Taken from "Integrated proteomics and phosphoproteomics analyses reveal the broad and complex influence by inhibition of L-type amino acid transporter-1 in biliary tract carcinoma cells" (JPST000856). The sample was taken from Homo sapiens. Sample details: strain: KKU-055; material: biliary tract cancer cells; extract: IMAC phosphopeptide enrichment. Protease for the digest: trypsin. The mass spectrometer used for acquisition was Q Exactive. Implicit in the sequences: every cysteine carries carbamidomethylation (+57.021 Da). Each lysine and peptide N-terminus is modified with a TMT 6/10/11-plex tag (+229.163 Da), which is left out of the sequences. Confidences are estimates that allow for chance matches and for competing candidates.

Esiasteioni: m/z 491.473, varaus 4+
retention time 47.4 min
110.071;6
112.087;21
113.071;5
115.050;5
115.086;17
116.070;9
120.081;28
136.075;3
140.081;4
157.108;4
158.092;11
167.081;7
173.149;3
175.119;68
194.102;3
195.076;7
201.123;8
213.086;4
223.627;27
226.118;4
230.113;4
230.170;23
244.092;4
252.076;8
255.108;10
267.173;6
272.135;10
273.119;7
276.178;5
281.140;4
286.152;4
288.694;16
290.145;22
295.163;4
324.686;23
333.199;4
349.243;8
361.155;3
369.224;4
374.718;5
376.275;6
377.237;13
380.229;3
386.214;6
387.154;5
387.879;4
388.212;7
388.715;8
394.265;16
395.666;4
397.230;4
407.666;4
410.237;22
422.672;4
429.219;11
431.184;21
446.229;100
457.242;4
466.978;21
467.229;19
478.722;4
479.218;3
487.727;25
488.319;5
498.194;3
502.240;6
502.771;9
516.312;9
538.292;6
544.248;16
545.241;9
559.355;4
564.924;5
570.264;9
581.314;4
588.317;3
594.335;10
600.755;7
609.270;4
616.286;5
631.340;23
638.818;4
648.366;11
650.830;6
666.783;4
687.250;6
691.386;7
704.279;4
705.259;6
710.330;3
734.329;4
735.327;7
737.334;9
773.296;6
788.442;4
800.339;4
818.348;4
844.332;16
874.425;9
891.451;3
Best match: FRDQDLAS[Phospho]CDRDR
Estimated confidence: firm, 99%
Lower-ranked matches: nothing close
Chemical formula: C73[13C]4H125N25[15N]O30PS
Calculated monoisotopic mass: 1961.8618 Da
Share of listed intensity explained: 61%
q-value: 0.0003
Protein's organism: Homo sapiens
Order not shown by the fragments: none
Explained peaks:
mz,ion
175.119,y1
290.145,y2
223.627,y3++
281.140,y4++
361.155,y5++
377.237,b1
267.173,b2++
648.366,b3
324.686,b3++
388.715,b4++
891.451,b5
446.229,b5++
502.771,b6++
538.292,b7++
157.108,y1-H2O
158.092,y1-NH3
272.135,y2-H2O
273.119,y2-NH3
429.219,y3-NH3
544.248,y4-NH3
704.279,y5-NH3
395.666,y6-H3PO4++
431.184,y7-H3PO4++
487.727,y8-H3PO4++
545.241,y9-H3PO4++
609.270,y10-H3PO4++
666.783,y11-H3PO4++
516.312,b2-NH3
631.340,b3-NH3
874.425,b5-NH3
710.330,b10-H3PO4++
349.243,a1
466.978,precursor-H3PO4++++
244.092,int DQ
112.087,imm R-NH3
120.081,imm F
230.170,cleaved tag
467.229,precursor-H3PO4++++ iso1